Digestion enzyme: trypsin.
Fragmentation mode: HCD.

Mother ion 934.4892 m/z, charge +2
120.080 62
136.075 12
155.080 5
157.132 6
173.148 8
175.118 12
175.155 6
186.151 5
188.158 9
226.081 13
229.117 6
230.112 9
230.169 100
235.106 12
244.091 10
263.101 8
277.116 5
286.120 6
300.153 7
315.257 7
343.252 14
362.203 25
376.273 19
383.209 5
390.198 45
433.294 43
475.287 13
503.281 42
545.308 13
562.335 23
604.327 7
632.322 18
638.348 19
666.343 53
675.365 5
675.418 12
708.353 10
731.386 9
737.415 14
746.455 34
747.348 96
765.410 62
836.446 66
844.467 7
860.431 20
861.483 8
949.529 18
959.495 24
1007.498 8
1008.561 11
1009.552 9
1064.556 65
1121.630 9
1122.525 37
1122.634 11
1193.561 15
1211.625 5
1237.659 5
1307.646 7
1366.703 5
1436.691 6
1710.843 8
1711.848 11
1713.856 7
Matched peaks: 376.273 = y1; 433.294 = y2; 562.335 = y3; 675.418 = y4; 746.455 = y5; 861.483 = y6; 1121.630 = y8; 390.198 = b1; 503.281 = b2; 632.322 = b3; 747.348 = b4; 860.431 = b5; 1007.498 = b6; 1122.525 = b7; 1193.561 = b8; 545.308 = y3-NH3; 731.386 = y11-NH3²⁺; 362.203 = a1; 475.287 = a2; 604.327 = a3; 229.117 = internal-DI; 235.106 = internal-FD-CO; 263.101 = internal-FD; 300.153 = internal-DAL; 120.080 = imm F; 230.169 = whole tag; 1122.634 = y8 13C
Proposed sequence: [TMT6plex]-C[Carbamidomethyl]LEDIFDALEGK[TMT6plex]
Reliability: 99%
Could also be: nothing close
PTMs: a TMT 6/10/11-plex tag on the N-terminus, carbamidomethylation on C1 and a TMT 6/10/11-plex tag on K12
Chemical formula: C77[13C]8H136N16[15N]2O26S
Theoretical neutral mass: 1866.9803 Da
Error: -8.8 ppm
Intensity explained: 56%
Bonds covered: 11 of 11
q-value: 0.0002
Neutral mass: 1866.964 Da